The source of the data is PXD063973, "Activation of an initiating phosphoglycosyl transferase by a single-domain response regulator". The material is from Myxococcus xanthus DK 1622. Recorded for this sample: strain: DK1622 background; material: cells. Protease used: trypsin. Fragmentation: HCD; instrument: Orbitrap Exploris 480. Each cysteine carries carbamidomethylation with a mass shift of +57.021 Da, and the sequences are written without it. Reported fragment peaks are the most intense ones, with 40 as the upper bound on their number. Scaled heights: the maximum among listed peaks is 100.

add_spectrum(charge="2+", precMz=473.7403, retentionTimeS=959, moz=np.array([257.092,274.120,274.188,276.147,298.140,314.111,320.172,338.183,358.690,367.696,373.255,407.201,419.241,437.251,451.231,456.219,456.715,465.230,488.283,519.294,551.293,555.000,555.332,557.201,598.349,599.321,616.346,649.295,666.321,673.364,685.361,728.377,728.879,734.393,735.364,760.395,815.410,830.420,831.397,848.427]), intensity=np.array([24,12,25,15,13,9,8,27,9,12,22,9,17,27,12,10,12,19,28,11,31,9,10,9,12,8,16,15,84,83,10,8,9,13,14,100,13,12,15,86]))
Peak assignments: y2 +VR at 274.188, y3 +V at 373.255, y4 +D at 488.283, y5 +Q at 616.346, y6 +G at 673.364, y7 +S at 760.395, b2 +WS at 274.120, y5-NH3 at 599.321, b5-NH3 at 557.201, p-NH3(2+) at 465.230
First choice: WSGQDVVR - 0.99
Calculated monoisotopic mass: 945.4668 Da
Matched intensity: 37%
Bond coverage: 6 of 7
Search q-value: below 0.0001
Protein's organism: Myxococcus xanthus
Precursor neutral mass: 945.466 Da